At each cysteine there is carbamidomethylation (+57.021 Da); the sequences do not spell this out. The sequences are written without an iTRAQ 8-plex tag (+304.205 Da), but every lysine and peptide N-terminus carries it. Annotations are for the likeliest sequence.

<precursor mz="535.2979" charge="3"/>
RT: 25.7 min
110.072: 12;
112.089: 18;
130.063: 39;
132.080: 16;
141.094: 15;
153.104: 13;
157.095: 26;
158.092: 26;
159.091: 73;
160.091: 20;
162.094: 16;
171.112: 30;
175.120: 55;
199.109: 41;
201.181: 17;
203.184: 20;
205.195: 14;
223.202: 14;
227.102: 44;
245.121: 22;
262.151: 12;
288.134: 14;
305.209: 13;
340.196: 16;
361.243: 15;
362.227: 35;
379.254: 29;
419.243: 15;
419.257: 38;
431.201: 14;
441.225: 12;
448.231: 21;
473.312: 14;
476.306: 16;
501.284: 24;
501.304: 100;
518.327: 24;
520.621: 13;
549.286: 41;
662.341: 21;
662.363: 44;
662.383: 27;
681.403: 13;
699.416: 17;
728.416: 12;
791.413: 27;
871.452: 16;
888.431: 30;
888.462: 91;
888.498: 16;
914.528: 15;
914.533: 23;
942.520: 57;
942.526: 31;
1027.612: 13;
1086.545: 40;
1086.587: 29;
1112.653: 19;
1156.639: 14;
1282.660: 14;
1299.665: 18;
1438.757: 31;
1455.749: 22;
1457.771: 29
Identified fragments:
175.120 y1 +R
262.151 y2 +S
448.231 y3 +W
549.286 y4 +T
662.363 y5 +I
791.413 y6 +E
888.462 y7 +P
1086.545 y9 +PT
362.227 b1 +G
518.327 b2 +R
942.526 b6
158.092 y1-NH3
245.121 y2-NH3
431.201 y3-NH3
501.304 b2-NH3
699.416 b4-NH3
914.533 a6
171.112 internal PT-CO
199.109 internal PT
227.102 internal PE
288.134 internal TW
159.091 Imm-W
Assignment: GRPTPEITWSR
Estimated confidence: 99%
Formula: C64[13C]7H114N21[15N]O20
Error: -4.1 ppm
Intensity explained: 50%
Stretches of unproven order: P3-T4

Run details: This sample is of Felis catus origin. Conditions of this sample: time: 7 days post-infection. The sample was digested using trypsin. The instrument was TripleTOF 5600.